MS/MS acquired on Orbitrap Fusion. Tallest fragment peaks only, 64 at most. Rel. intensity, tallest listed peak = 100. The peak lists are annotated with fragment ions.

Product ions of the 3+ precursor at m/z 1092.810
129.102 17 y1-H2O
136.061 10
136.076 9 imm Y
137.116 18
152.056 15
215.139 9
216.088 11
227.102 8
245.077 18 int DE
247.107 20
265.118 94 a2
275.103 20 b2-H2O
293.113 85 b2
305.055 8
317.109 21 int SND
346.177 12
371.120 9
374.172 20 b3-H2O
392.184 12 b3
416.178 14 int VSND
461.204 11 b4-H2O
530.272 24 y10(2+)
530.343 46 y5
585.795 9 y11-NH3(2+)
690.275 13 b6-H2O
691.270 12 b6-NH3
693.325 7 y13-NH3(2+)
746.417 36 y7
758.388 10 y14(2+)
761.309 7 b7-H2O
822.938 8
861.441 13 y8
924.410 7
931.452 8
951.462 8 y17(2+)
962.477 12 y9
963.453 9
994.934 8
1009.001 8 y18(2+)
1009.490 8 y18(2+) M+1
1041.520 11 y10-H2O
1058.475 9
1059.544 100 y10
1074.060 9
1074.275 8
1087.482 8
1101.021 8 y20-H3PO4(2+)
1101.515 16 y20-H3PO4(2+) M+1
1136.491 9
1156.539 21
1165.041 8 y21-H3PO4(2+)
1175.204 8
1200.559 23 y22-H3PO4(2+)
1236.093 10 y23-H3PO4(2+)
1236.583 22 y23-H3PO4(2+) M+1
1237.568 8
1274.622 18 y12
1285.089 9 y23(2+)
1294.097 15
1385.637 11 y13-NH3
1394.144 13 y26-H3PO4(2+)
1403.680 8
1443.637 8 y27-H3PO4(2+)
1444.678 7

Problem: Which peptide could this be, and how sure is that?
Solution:
#1 EYVSNDAAQS(+79.97)DDEEKLQSQPTDTDGGRLK	almost certain

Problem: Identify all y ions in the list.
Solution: y5, y7, y8, y9, y10, y12, y14, y17, y18 and y23.

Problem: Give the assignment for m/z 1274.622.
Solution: The signal at m/z 1274.622 is annotated y12: the last 12 residues (SQPTDTDGGRLK), charge 1+.